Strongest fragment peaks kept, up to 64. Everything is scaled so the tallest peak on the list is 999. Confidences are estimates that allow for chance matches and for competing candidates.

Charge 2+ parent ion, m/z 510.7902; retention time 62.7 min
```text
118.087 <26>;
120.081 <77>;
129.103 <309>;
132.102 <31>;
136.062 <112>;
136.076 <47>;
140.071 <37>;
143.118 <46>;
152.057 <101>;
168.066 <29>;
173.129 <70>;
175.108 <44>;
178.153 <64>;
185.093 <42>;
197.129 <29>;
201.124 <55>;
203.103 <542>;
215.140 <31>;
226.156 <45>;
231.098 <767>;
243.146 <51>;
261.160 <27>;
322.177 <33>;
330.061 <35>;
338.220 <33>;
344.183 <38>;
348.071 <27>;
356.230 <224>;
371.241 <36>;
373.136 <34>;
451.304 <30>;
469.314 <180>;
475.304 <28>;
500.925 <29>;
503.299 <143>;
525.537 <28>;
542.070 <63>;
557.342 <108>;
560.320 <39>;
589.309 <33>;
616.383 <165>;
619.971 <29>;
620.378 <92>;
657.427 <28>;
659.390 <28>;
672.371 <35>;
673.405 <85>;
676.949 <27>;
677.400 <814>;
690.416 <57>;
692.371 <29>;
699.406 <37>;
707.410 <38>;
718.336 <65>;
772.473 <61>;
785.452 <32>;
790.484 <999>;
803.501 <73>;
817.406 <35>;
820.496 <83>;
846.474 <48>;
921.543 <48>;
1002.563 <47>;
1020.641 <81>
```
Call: TEIGGKIFGV
Chance of being right: 99%
Mods: none
Molecular formula: C47H77N11O14
Mass error: +0.7 ppm
Bonds covered: 6 of 9
Order not shown by the fragments: T1-E2, G5-I7
Fragment annotation:
```text
118.087 <26> y1;
120.081 <77> Imm-F;
129.103 <309> ?;
132.102 <31> ?;
136.062 <112> ?;
136.076 <47> ?;
140.071 <37> ?;
143.118 <46> ?;
152.057 <101> ?;
168.066 <29> ?;
173.129 <70> ?;
175.108 <44> y2;
178.153 <64> ?;
185.093 <42> ?;
197.129 <29> ?;
201.124 <55> ?;
203.103 <542> a2;
215.140 <31> ?;
226.156 <45> ?;
231.098 <767> b2;
243.146 <51> int GGK;
261.160 <27> int IF;
322.177 <33> y3;
330.061 <35> ?;
338.220 <33> ?;
344.183 <38> b3;
348.071 <27> ?;
356.230 <224> int IGGK;
371.241 <36> ?;
373.136 <34> ?;
451.304 <30> ?;
469.314 <180> ?;
475.304 <28> ?;
500.925 <29> ?;
503.299 <143> ?;
525.537 <28> ?;
542.070 <63> ?;
557.342 <108> ?;
560.320 <39> ?;
589.309 <33> ?;
616.383 <165> ?;
619.971 <29> ?;
620.378 <92> y6;
657.427 <28> ?;
659.390 <28> ?;
672.371 <35> ?;
673.405 <85> ?;
676.949 <27> ?;
677.400 <814> y7;
690.416 <57> ?;
692.371 <29> ?;
699.406 <37> b7;
707.410 <38> ?;
718.336 <65> ?;
772.473 <61> ?;
785.452 <32> ?;
790.484 <999> y8;
803.501 <73> ?;
817.406 <35> ?;
820.496 <83> ?;
846.474 <48> b8;
921.543 <48> ?;
1002.563 <47> ?;
1020.641 <81> ?
```

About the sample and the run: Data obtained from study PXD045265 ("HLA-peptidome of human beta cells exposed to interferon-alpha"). Sample origin: Homo sapiens. Sample conditions: strain: ECN90 beta-cell line; material: pancreatic beta cells; treatment: interferon-alpha; fraction: odd HPLC fractions pool. The samples were not digested with a protease. For these measurements the instrument was Q Exactive HF.